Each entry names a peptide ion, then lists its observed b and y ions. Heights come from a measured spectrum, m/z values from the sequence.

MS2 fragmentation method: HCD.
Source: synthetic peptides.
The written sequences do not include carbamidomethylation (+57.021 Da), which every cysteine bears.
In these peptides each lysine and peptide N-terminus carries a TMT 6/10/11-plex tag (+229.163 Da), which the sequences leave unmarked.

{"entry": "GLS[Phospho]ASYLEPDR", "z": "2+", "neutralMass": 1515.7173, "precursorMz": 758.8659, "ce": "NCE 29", "data": [[175.119, 860, "y1"], [287.192, 150, "b1"], [290.146, 40, "y2"], [387.199, 1000, "y3"], [400.276, 140, "b2"], [516.241, 130, "y4"], [629.325, 100, "y5"], [792.389, 70, "y6"], [879.421, 70, "y7"], [950.458, 280, "y8"], [1001.491, 50, "b7"], [1130.533, 160, "b8"]]}

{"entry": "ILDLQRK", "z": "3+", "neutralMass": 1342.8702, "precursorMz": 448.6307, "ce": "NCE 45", "data": [[266.692, 20, "y2(2+)"], [330.721, 20, "y3(2+)"], [343.254, 530, "b1"], [376.276, 510, "y1"], [387.263, 170, "y4(2+)"], [444.777, 20, "y5(2+)"], [456.338, 270, "b2"], [501.319, 30, "y6(2+)"], [532.377, 10, "y2"], [571.365, 1000, "b3"], [684.449, 60, "b4"], [773.519, 20, "y4"], [888.546, 30, "y5"], [1001.630, 20, "y6"]]}

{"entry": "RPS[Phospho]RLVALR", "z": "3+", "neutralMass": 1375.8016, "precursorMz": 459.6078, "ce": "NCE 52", "data": [[175.119, 1000, "y1"], [193.639, 80, "b1(2+)"], [242.166, 60, "b2(2+)"], [288.203, 90, "y2"], [359.240, 280, "y3"], [386.271, 70, "b1"], [458.309, 240, "y4"], [483.324, 40, "b2"], [571.393, 130, "y5"]]}

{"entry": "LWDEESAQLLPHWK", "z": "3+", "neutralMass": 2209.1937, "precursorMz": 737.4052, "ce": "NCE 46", "data": [[343.254, 390, "b1"], [350.211, 170, "y3(2+)"], [376.276, 670, "y1"], [398.737, 10, "y4(2+)"], [529.334, 190, "b2"], [562.355, 1000, "y2"], [644.361, 700, "b3"], [699.414, 200, "y3"], [773.403, 430, "b4"], [796.467, 200, "y4"], [902.446, 380, "b5"], [989.478, 300, "b6"], [1060.515, 150, "b7"], [1188.573, 110, "b8"]]}

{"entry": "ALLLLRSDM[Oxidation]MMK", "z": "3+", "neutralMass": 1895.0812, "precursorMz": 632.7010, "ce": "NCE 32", "data": [[301.207, 91, "b1"], [376.276, 182, "y1"], [414.291, 91, "b2"], [455.326, 136, "b6(2+)"], [498.842, 45, "b7(2+)"], [507.316, 136, "y2"], [527.375, 136, "b3"], [556.355, 1000, "b8(2+)"], [640.460, 227, "b4"], [741.906, 91, "y10(2+)"], [753.544, 91, "b5"], [785.392, 227, "y4"], [798.448, 136, "y11(2+)"], [987.451, 45, "y6"]]}

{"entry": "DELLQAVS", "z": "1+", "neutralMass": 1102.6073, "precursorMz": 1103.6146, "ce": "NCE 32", "data": [[345.197, 170, "b1"], [474.240, 590, "b2"], [587.324, 900, "b3"], [700.408, 840, "b4"], [828.466, 1000, "b5"], [899.504, 800, "b6"], [998.572, 330, "b7"]]}

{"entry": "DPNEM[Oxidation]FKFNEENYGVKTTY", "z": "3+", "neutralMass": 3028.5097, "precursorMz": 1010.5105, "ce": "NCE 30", "data": [[345.197, 1000, "b1"], [442.250, 20, "b2"], [556.293, 30, "b3"], [668.852, 60, "b7(2+)"], [685.335, 80, "b4"], [741.434, 110, "y4"], [799.408, 20, "b9(2+)"], [840.503, 20, "y5"], [863.929, 30, "b10(2+)"], [897.524, 110, "y6"], [928.451, 40, "b11(2+)"], [985.472, 30, "b12(2+)"], [1026.046, 20, "y13(2+)"], [1060.588, 40, "y7"], [1067.004, 10, "b13(2+)"], [1099.580, 30, "y14(2+)"], [1174.631, 50, "y8"], [1303.673, 50, "y9"], [1343.167, 30, "y18(2+)"], [1432.716, 10, "y10"], [1546.759, 10, "y11"], [1693.827, 10, "y12"]]}

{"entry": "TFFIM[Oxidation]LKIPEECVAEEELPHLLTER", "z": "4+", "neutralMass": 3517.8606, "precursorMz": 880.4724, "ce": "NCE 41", "data": [[175.119, 100, "y1"], [304.162, 20, "y2"], [331.218, 70, "b1"], [384.722, 130, "y6(2+)"], [405.209, 50, "y3"], [433.248, 50, "y7(2+)"], [478.286, 110, "b2"], [518.293, 190, "y4"], [625.355, 270, "b3"], [631.377, 300, "y5"], [678.412, 500, "b7(2+)"], [734.954, 590, "b8(2+)"], [738.439, 210, "b4"], [768.436, 180, "y6"], [848.001, 80, "b10(2+)"], [865.489, 1000, "y7"], [885.474, 70, "b5"], [912.523, 120, "b11(2+)"], [978.573, 210, "y8"], [992.538, 160, "b12(2+)"], [998.558, 30, "b6"], [1042.072, 50, "b13(2+)"], [1077.591, 50, "b14(2+)"], [1107.616, 140, "y9"], [1142.112, 30, "b15(2+)"], [1206.633, 20, "b16(2+)"], [1236.658, 120, "y10"], [1271.155, 20, "b17(2+)"], [1355.816, 20, "b7"], [1365.701, 110, "y11"], [1436.738, 150, "y12"], [1468.900, 30, "b8"], [1535.806, 20, "y13"]]}

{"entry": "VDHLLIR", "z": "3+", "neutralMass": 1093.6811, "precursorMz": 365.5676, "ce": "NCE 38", "data": [[175.119, 370, "y1"], [288.203, 150, "y2"], [291.166, 90, "b3(2+)"], [326.219, 10, "y5(2+)"], [329.239, 150, "b1"], [401.287, 390, "y3"], [444.266, 1000, "b2"], [514.371, 180, "y4"], [581.324, 120, "b3"], [651.430, 10, "y5"]]}

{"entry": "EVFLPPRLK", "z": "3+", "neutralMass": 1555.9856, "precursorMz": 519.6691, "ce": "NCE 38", "data": [[323.234, 20, "y3(2+)"], [359.213, 300, "b1"], [371.760, 40, "y4(2+)"], [376.276, 320, "y1"], [420.287, 320, "y5(2+)"], [458.281, 430, "b2"], [476.829, 80, "y6(2+)"], [489.360, 400, "y2"], [534.824, 190, "b7(2+)"], [550.363, 170, "y7(2+)"], [591.366, 30, "b8(2+)"], [599.897, 400, "y8(2+)"], [605.350, 1000, "b3"], [645.461, 20, "y3"], [718.434, 720, "b4"], [742.514, 50, "y4"], [839.566, 270, "y5"], [952.651, 40, "y6"], [1099.719, 60, "y7"]]}

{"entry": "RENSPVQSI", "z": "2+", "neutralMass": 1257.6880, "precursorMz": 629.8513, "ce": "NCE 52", "data": [[132.102, 1000, "y1"], [219.134, 489, "y2"], [347.193, 33, "y3"], [358.698, 598, "b4(2+)"], [386.271, 554, "b1"], [407.224, 750, "b5(2+)"], [456.759, 130, "b6(2+)"], [515.314, 293, "b2"], [520.788, 33, "b7(2+)"], [629.357, 348, "b3"], [716.389, 217, "b4"], [813.442, 109, "b5"], [912.510, 76, "b6"]]}

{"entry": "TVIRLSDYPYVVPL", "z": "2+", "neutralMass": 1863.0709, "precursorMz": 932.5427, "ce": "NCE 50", "data": [[229.155, 810, "y2"], [328.223, 10, "y3"], [331.218, 490, "b1"], [430.286, 760, "b2"], [507.811, 1000, "b7(2+)"], [543.370, 340, "b3"], [589.343, 40, "b8(2+)"], [637.869, 70, "b9(2+)"], [699.471, 60, "b4"], [812.556, 10, "b5"], [899.588, 40, "b6"], [1014.615, 440, "b7"], [1177.678, 20, "b8"]]}

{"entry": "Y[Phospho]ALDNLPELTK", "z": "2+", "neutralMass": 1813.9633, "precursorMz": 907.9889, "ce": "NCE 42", "data": [[376.276, 810, "y1"], [473.200, 820, "b1"], [477.323, 530, "y2"], [544.237, 580, "b2"], [590.407, 390, "y3"], [657.321, 280, "b3"], [719.450, 90, "y4"], [772.348, 840, "b4"], [816.503, 1000, "y5"], [886.391, 940, "b5"], [929.587, 90, "y6"], [999.475, 260, "b6"], [1043.630, 100, "y7"], [1096.528, 20, "b7"], [1158.657, 50, "y8"], [1225.570, 60, "b8"], [1342.778, 30, "y10"]]}